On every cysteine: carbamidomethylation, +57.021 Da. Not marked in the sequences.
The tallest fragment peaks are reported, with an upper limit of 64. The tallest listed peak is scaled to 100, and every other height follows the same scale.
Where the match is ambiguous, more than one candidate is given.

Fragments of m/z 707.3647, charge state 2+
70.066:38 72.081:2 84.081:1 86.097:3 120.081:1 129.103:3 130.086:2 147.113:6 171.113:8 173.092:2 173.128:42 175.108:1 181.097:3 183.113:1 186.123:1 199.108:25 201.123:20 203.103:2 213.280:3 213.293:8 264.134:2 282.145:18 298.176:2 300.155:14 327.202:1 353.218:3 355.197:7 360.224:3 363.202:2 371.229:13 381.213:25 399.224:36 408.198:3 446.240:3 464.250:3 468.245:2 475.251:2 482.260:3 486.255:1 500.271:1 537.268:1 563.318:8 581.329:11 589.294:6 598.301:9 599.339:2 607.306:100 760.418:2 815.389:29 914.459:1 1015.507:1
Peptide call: SIPTTVPNEDNVK
Assignment confidence: 98%
Mods: none | Share of listed intensity explained: 88% | Organism: Cryptococcus neoformans | Precursor neutral mass: 1412.715 Da | Order taken from the database: S1-I2, P7-E9, N11-V12
Peak identities:
| m/z | ion |
|---|---|
| 70.066 | Imm-P |
| 72.081 | Imm-V |
| 84.081 | Imm-K-NH3 |
| 86.097 | Imm-L/I |
| 129.103 | y1-H2O |
| 130.086 | y1-NH3 |
| 147.113 | y1 |
| 171.113 | internal PT-CO |
| 173.128 | a2 |
| 175.108 | internal TT-CO |
| 181.097 | internal PT-H2O |
| 183.113 | b2-H2O |
| 199.108 | internal PT |
| 201.123 | b2 |
| 203.103 | internal TT |
| 282.145 | internal PTT-H2O |
| 298.176 | b3 |
| 300.155 | internal PTT |
| 360.224 | y3 |
| 371.229 | a4 |
| 381.213 | b4-H2O |
| 399.224 | b4 |
| 408.198 | y7++ |
| 475.251 | y4 |
| 482.260 | b5-H2O |
| 500.271 | b5 |
| 581.329 | b6-H2O |
| 598.301 | y11-H2O++ |
| 599.339 | b6 |
| 607.306 | y11++ |
| 815.389 | y7 |
| 914.459 | y8 |
| 1015.507 | y9 |

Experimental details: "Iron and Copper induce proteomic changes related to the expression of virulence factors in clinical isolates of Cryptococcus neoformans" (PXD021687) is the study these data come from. Species: Cryptococcus neoformans VNI. The study asks how combined iron and copper exposure changes the cytoplasmic proteome of two clinical isolates of Cryptococcus neoformans var. grubii VNI with high and low pathogenicity. Each isolate was grown in minimal medium with or without 50 µM iron plus 500 µM copper, in four biological replicates, and the conditions were compared by label-free quantitative proteomics. Sample details: strain: clinical isolate 2807 (VNI); material: cytoplasmic protein extract of yeast cells; medium: minimal medium. The protease here was trypsin. The instrument used was Q Exactive HF.